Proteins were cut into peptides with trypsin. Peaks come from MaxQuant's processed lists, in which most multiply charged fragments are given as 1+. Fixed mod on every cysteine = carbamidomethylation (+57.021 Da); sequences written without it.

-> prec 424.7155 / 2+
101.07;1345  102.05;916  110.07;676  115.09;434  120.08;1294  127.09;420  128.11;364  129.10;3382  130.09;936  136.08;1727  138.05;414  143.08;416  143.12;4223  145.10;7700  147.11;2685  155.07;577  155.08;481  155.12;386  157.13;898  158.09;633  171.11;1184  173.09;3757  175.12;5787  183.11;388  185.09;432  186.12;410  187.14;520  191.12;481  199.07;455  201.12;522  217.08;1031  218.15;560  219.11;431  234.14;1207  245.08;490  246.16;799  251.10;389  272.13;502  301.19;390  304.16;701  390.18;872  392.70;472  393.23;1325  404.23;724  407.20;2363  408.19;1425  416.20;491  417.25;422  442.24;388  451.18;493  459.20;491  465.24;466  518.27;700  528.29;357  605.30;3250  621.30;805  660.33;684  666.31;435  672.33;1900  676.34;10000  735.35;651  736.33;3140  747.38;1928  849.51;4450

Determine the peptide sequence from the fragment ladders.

At charge 2+, a precursor m/z of 424.7155 gives a neutral mass of 847.416 Da.

y ladder, read from the C-terminal end, beginning with water plus a proton (19.018):
y1 147.11: +128.09 = K
y2 218.15: +71.04 = A
y3 404.23: +186.08 = W
y4 518.27: +114.04 = N
y5 605.30: +87.03 = S
y6 676.34: +71.04 = A
y7 747.38: +71.04 = A
From the last y ion to the whole peptide (MH+): 101.04 = T

Peptide: TAASNWAK | calculated mass: 847.419 Da.

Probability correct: 99%
Annotation:
129.10 y1-H2O
130.09 y1-NH3
145.10 a2
147.11 y1
155.08 b2-H2O
173.09 b2
201.12 y2-NH3
218.15 y2
404.23 y3
416.20 precursor-NH3++
459.20 int. ASNW
518.27 y4
605.30 y5
676.34 y6
747.38 y7